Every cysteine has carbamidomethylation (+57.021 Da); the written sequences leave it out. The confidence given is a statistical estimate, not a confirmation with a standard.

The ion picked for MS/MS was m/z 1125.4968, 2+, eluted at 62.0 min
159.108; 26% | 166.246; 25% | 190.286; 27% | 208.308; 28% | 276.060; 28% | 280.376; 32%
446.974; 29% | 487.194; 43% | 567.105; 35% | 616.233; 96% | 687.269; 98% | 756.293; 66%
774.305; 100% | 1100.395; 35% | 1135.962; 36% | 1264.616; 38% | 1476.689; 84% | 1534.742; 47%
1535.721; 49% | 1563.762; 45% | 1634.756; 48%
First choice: YGEHEASPDNGQNEFSDIIK 0.90
Elemental formula: C96H140N26O37
Bonds covered: 5 of 19
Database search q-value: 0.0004
Protein match: Utrophin (UTRN, P46939)
Taxon: Homo sapiens
Observed mass: 2248.979 Da
Order not fixed by the main ion series: Y1-H4, P8-D9, N10-K20
Fragment matches: b(7) at 774.305, b(6) at 687.269, b(5) at 616.233, y(13) at 1476.689, b(7)-H2O at 756.293, y(15) at 1634.756, b(4) at 487.194, y(11) at 1264.616

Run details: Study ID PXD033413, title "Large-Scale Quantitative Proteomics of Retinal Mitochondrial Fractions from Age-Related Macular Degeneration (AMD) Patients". Species of origin: Homo sapiens. Recorded for this sample: material: retinal pigment epithelium, organelle-enriched fraction; clinical group: no AMD (Minnesota Grading System stage 1). Proteolysis: trypsin. Instrument of acquisition: Orbitrap Fusion Lumos.